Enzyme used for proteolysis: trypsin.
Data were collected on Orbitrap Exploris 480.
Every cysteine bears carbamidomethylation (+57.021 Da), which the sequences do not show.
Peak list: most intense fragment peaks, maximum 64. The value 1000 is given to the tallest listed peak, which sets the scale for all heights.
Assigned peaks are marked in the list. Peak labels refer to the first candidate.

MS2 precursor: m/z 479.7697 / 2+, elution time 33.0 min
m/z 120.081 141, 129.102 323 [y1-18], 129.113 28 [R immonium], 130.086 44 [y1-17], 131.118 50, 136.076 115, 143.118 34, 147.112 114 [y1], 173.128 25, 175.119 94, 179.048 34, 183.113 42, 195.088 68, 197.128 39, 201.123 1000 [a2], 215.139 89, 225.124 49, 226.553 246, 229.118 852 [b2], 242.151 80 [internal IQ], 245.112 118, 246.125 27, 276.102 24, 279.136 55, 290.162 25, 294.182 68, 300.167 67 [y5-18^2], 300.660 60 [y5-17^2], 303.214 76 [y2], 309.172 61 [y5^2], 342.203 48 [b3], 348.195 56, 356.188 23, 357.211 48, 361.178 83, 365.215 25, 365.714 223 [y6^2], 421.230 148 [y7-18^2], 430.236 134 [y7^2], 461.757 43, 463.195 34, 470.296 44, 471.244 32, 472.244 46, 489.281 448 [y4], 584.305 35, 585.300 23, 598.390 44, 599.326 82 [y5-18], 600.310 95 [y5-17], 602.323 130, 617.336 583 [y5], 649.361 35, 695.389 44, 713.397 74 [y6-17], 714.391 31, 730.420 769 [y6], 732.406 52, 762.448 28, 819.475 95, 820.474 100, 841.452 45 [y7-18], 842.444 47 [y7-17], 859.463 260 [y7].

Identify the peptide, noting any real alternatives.
1. VEIQGERK, 0.99

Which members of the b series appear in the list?
b2 and b3.

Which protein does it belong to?
Uncharacterized protein (CBS1_04960, A0ABX5QRW9), residues 135 to 142.